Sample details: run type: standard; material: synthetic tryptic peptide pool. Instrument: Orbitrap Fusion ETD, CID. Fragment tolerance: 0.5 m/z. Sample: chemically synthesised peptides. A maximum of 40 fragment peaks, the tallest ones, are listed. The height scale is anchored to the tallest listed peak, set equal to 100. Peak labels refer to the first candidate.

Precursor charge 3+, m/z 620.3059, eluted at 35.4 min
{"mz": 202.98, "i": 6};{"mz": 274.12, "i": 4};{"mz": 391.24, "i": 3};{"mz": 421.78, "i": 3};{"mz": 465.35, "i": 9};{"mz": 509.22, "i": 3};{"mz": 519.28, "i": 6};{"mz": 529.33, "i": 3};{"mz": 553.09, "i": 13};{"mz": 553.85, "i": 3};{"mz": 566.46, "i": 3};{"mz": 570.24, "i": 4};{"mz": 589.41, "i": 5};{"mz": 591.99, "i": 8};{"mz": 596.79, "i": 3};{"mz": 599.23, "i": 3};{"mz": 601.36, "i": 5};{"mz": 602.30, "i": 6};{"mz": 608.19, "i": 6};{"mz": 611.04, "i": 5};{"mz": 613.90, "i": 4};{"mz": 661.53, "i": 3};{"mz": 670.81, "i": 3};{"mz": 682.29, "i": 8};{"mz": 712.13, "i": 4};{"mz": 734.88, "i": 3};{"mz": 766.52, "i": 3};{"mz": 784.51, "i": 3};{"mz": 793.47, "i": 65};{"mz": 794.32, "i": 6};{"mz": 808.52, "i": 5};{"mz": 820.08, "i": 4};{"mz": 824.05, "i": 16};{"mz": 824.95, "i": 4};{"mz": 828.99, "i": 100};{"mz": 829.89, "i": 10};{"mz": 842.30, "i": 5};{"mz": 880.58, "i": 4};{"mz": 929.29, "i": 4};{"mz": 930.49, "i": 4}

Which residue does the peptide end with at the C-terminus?
The residue is lysine (K).

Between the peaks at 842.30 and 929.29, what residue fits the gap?
For a gap of 86.99, the match is serine (S), with residue mass 87.03.

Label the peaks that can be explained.
391.24 [y3 +M(ox)PK] | 519.28 [y4 +Q] | 682.29 [y5 +Y] | 842.30 [y6 +C(cam)] | 421.78 [y6++] | 929.29 [y7 +S] | 465.35 [y7++] | 570.24 [y9++ +PL] | 793.47 [y13++] | 828.99 [y14++ +A] | 553.09 [y14+++] | 202.98 [b2 +AM] | 274.12 [b3 +A] | 930.49 [b9] | 509.22 [b10++ +S] | 670.81 [b12++ +C(cam)Y] | 734.88 [b13++ +Q] | 808.52 [b14++ +M(ox)]

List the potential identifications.
AMAPVHLPLSC(cam)YQM(ox)PK (confidence 0.99)

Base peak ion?
The m/z 828.99 peak is y14++, meaning the last 14 residues (APVHLPLSCYQMPK), charge 2+.

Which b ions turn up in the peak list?
b2, b3, b9, b10, b12, b13 and b14.

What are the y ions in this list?
y3, y4, y5, y6, y7, y9, y13 and y14.

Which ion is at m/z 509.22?
The peak at m/z 509.22 belongs to b10++, i.e. the first 10 residues (AMAPVHLPLS), charge 2+.